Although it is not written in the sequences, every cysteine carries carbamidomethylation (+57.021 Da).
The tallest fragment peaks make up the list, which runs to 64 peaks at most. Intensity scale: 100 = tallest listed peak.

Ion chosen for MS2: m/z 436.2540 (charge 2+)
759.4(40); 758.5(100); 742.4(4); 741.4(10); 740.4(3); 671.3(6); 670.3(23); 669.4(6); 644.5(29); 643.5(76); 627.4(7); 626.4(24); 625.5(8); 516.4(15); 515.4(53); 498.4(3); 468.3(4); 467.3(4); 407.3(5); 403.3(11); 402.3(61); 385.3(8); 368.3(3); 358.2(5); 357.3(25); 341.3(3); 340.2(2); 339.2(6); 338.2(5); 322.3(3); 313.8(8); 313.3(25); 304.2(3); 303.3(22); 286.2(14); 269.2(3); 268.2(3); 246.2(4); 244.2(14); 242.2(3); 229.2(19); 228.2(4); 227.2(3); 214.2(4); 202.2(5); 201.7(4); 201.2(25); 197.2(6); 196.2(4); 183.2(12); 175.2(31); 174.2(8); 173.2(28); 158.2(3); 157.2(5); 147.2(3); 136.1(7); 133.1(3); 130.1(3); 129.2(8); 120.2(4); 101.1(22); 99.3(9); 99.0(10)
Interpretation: IDQIVQR
Posterior probability: 99%
Elemental formula: C37H66N12O12; Error: +1.3 ppm; Intensity explained: 69%; Bond coverage: 6 of 6; Protein match: Transcriptional regulator, AsnC family (Nmar_1001, A9A3G5); Location: 51-57; Protein's organism: Nitrosopumilus maritimus; Measured neutral mass: 870.493 Da; Residues whose order the peaks leave open: none
Peaks accounted for: 758.5 y_6, 643.5 y_5, 402.3 y_3, 515.4 y_4, 759.4 y_6 13C, 175.2 y_1, 644.5 y_5 13C, 201.2 a_2, 357.3 b_3, 626.4 y_5-NH3, 303.3 y_2, 229.2 b_2, 516.4 y_4 13C, 286.2 y_2-NH3, 403.3 y_3 13C, 741.4 y_6-NH3, 385.3 y_3-NH3, 625.5 y_5-H2O, 627.4 y_5-NH3 13C, 339.2 b_3-H2O, 358.2 b_3 13C, 157.2 y_1-H2O, 742.4 y_6-NH3 13C, 322.3 y_5 2+, 498.4 y_4-NH3, 740.4 y_6-H2O

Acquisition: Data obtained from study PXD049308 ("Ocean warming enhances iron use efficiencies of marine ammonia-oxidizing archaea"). The biological material was derived from Nitrosopumilus maritimus SCM1. Experimental condition: strain: SCM1; material: whole cells; medium: trace metal clean medium with 1 mM ammonia. Proteolysis: trypsin. Which instrument? Orbitrap Fusion. Fragment m/z values are accurate only to about 0.5.